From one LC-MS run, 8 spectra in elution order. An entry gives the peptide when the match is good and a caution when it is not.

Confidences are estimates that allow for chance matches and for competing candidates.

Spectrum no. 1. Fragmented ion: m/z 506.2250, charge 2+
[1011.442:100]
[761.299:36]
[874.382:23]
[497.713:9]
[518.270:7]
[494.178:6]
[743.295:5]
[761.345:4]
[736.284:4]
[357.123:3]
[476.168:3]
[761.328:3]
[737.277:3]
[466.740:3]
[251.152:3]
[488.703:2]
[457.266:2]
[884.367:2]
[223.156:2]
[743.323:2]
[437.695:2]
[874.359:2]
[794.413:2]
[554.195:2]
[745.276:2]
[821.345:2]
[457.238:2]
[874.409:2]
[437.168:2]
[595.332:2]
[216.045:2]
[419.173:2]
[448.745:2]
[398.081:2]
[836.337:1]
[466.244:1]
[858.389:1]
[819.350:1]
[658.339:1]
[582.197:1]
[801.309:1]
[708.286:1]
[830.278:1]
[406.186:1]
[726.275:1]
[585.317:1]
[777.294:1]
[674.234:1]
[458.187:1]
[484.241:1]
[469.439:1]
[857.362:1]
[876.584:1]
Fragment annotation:
518.270  y(4)
761.299  y(5)
874.382  y(6)
437.695  y(6)(2+)
251.152  b(2)
494.178  b(3)
736.284  b(5)
419.173  b(6)(2+)
743.295  y(5)-18
857.362  y(6)-17
476.168  b(3)-18
223.156  a(2)
708.286  a(5)
457.238  precursor-98(2+)
497.713  precursor-17(2+)
1011.442  precursor
Top hit: HLY(+79.97)QNTR
Certainty: confident, 99%
Modified residues: phosphorylation on Y3; Chemical formula: C40H63N14O15P; Precursor error: +1.9 ppm; Cleavages seen: 5 of 6; From protein: Zinc finger and BTB domain-containing protein 1 (ZBTB1, Q9Y2K1)

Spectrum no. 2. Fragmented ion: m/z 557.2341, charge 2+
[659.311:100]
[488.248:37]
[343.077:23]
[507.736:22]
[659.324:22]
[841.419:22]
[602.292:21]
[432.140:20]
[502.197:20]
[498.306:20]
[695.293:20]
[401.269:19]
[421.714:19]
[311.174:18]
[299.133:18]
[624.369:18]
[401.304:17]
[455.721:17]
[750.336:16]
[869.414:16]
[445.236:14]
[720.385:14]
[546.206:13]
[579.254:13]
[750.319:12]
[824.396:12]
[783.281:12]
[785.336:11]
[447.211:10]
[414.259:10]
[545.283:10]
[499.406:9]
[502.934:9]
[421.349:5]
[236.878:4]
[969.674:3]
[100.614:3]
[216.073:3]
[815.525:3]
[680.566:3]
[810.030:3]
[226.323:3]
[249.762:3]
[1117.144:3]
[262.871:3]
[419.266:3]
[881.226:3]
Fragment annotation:
488.248  y(4)
602.292  y(5)
659.311  y(6)
841.419  y(8)-98
299.133  internal NSP
Top hit: SSS(+79.97)LGNSPER
Certainty: likely, 75%
Other possibilities: SS(+79.97)SLGNSPER (unlikely, 10%); S(+79.97)SSLGNSPER (unlikely, 5%)
The doubt is over which residue is modified.
From protein: Alpha-tubulin N-acetyltransferase 1 (ATAT1, Q5SQI0)

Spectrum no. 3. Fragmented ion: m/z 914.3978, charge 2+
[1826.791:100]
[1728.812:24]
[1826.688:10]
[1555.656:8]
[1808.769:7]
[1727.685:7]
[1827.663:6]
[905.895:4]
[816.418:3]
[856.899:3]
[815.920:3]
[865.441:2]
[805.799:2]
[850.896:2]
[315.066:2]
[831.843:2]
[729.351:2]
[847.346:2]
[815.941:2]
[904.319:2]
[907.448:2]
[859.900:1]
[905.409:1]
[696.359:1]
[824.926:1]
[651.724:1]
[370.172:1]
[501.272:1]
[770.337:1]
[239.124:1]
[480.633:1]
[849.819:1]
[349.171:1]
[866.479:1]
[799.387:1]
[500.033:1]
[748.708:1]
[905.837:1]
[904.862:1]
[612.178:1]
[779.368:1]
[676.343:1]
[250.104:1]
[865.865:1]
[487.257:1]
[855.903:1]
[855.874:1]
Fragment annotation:
1555.656  y(13)
370.172  b(4)
729.351  y(13)-98(2+)
905.409  b(10)-17
905.895  precursor-17(2+)
Top hit: GSQPPPAAESQS(+79.97)S(+79.97)LRR
Certainty: unlikely, 25%
Other possibilities: GSQPPPAAES(+79.97)QSS(+79.97)LRR (unlikely, 20%); GSQPPPAAES(+79.97)QS(+79.97)SLRR (unlikely, 15%)
The doubt is over which residue is modified.

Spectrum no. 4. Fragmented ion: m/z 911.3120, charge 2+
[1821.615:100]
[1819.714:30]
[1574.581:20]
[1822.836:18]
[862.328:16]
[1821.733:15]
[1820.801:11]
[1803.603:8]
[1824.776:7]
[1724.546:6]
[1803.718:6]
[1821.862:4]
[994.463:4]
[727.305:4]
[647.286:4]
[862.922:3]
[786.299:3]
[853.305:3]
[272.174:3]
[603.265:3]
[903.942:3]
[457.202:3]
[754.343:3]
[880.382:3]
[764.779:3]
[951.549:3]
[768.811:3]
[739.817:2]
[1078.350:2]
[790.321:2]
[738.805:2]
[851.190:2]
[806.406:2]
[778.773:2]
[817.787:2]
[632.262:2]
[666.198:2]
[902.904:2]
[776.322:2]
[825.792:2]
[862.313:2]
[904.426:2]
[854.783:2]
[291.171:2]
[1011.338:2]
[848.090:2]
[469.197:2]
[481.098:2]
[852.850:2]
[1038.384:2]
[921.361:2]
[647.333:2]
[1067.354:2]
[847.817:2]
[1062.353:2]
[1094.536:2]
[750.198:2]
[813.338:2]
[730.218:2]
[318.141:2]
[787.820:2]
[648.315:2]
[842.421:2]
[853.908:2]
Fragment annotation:
272.174  y(2)
647.286  y(5)
1038.384  y(8)
632.262  y(10)-98(2+)
862.328  precursor-98(2+)
1821.615  precursor
Top hit: GDQC(+57.02)C(+57.02)YSHS(+79.97)PPT(+79.97)PR
Certainty: possible, 55%
Other possibilities: GDQC(+57.02)C(+57.02)YS(+79.97)HSPPT(+79.97)PR (unlikely, 25%); GDQC(+57.02)C(+57.02)YS(+79.97)HS(+79.97)PPTPR (unlikely, 10%)
The doubt is over which residue is modified.
From protein: tRNA (guanine(26)-N(2))-dimethyltransferase (TRMT1, Q9NXH9)

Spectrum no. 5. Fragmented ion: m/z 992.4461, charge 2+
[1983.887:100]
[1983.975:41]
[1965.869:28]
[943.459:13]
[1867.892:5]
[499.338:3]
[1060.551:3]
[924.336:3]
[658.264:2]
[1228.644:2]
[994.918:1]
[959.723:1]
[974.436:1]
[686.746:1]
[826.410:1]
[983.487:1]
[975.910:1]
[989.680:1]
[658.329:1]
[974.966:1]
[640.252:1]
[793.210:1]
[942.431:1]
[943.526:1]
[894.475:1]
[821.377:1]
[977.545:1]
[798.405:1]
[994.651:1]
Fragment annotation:
499.338  y(4)
1060.551  y(9)
1228.644  y(11)
924.336  b(8)
658.264  b(6)-98
943.459  precursor-98(2+)
1983.887  precursor
Top hit: ETNTET(+79.97)PAPS(+79.97)PTVVRPK
Certainty: unlikely, 20%
Other possibilities: ET(+79.97)NTETPAPS(+79.97)PTVVRPK (unlikely, 15%); ETNT(+79.97)ETPAPS(+79.97)PTVVRPK (unlikely, 10%); ETNTET(+79.97)PAPSPT(+79.97)VVRPK (unlikely, 5%)
The doubt is over which residue is modified.

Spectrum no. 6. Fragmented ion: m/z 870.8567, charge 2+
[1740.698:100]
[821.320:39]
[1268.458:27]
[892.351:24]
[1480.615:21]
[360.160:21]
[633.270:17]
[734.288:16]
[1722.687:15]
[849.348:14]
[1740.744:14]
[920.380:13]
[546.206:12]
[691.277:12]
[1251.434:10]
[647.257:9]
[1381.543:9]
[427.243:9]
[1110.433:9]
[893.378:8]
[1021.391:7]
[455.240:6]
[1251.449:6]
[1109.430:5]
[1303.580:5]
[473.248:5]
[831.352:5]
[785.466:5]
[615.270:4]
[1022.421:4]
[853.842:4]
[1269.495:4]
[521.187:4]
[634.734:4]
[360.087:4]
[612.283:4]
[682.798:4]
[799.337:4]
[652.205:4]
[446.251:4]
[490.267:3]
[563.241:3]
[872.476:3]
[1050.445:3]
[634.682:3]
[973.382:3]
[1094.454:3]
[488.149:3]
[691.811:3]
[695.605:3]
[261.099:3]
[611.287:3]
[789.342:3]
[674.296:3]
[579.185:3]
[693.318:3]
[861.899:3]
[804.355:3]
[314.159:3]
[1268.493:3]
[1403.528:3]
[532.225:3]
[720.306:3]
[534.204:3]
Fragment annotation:
546.206  y(3)
647.257  y(4)
734.288  y(5)
821.320  y(6)
892.351  y(7)
1021.391  y(8)
1268.458  y(10)
634.734  y(10)(2+)
1381.543  y(11)
691.277  y(11)(2+)
1480.615  y(12)
360.160  b(3)
473.248  b(4)
633.270  b(5)
720.306  b(6)
849.348  b(7)
920.380  b(8)
1094.454  b(10)
1251.434  y(10)-17
455.240  b(4)-18
615.270  b(5)-18
831.352  b(7)-18
1740.698  precursor
Top hit: EMVIC(+57.02)SEASSTY(+79.97)QR
Certainty: confident, 99%
Modified residues: carbamidomethylation on C5 and phosphorylation on Y12; Chemical formula: C67H110N19O29PS2; Precursor error: +5.3 ppm; Cleavages seen: 10 of 13; From protein: Transcriptional repressor NF-X1 (NFX1, Q12986)

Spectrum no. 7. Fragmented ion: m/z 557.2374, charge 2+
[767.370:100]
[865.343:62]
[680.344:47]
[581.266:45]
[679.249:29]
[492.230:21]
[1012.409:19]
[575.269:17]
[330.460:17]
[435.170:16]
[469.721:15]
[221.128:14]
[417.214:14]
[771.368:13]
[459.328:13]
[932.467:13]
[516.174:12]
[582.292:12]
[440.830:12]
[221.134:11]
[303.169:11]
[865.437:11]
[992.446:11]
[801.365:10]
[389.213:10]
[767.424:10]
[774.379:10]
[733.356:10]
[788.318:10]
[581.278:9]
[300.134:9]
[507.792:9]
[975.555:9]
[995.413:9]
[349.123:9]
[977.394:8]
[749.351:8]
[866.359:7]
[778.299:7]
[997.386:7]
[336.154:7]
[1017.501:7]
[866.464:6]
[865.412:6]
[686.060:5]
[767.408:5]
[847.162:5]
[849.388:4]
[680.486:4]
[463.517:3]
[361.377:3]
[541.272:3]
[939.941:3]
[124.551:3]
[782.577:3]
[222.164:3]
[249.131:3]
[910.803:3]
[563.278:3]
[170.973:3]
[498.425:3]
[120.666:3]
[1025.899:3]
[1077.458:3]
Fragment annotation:
516.174  y(4)
679.249  y(5)
778.299  y(6)
865.343  y(7)
1012.409  y(8)
336.154  b(3)
581.266  y(5)-98
680.344  y(6)-98
767.370  y(7)-98
417.214  b(4)-18
221.128  a(2)
Top hit: TFSVYSSS(+79.97)R
Certainty: possible, 45%
Other possibilities: TFSVYSS(+79.97)SR (unlikely, 30%); TFSVYS(+79.97)SSR (unlikely, 25%)
The doubt is over which residue is modified.
From protein: Vacuolar protein sorting-associated protein 51 homolog (VPS51, Q9UID3)

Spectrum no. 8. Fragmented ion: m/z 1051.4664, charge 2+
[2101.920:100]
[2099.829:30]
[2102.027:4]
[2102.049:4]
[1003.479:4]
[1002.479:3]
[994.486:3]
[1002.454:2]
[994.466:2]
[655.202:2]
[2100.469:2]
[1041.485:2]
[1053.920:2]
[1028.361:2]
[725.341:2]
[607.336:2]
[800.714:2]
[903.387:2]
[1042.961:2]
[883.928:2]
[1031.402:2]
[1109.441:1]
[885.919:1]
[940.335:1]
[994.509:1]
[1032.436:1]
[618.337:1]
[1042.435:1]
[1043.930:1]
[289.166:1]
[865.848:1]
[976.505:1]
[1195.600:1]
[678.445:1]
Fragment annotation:
289.166  y(2)
994.486  y(9)
655.202  b(5)
1002.479  precursor-98(2+)
1042.961  precursor-17(2+)
2101.920  precursor
Top hit: SREDS(+79.97)PELNPPPGIEDNR
Certainty: unlikely, 35%
Other possibilities: S(+79.97)REDSPELNPPPGIEDNR (unlikely, 20%)
The doubt is over which residue is modified.

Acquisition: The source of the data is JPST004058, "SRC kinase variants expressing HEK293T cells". The sample analysed here came from Homo sapiens. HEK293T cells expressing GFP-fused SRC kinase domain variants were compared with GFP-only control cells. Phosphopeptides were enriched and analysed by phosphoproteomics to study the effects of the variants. Experimental condition: strain: HEK293T; material: cell lysate; extract: TiO2 phosphopeptide enrichment. Proteins were subjected to digestion with trypsin.